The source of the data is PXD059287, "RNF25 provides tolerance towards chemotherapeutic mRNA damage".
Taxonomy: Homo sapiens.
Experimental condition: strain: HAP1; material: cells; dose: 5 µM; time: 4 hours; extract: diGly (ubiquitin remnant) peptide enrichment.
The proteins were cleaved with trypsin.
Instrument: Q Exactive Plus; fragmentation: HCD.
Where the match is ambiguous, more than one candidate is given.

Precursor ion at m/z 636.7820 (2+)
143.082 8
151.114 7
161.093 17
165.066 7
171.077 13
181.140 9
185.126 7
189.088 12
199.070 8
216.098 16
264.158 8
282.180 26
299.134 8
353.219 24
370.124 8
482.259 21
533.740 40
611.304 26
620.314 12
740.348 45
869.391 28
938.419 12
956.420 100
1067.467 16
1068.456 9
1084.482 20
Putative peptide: TSQSEEEEAPR[Label:13C(6)15N(4)]
Certainty: 99%
Modified residues: a heavy SILAC label on R11 | Calculated mass: 1271.5505 Da | Precursor error: -0.8 ppm | Intensity explained: 85% | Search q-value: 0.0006 | Protein match: [F-actin]-monooxygenase MICAL3 (MICAL3, Q7RTP6) | Protein positions: 684-694 | Taxon: Homo sapiens | Residues whose order the peaks leave open: T1-S2
Interpreted peaks:
161.093 → a2
171.077 → b2-H2O
185.126 → y1
189.088 → b2
216.098 → int SQ
282.180 → y2
299.134 → b3-H2O
353.219 → y3
482.259 → y4
533.740 → y9-H2O 2+
611.304 → y5
740.348 → y6
869.391 → y7
938.419 → y8-H2O
956.420 → y8
1067.467 → y9-NH3
1084.482 → y9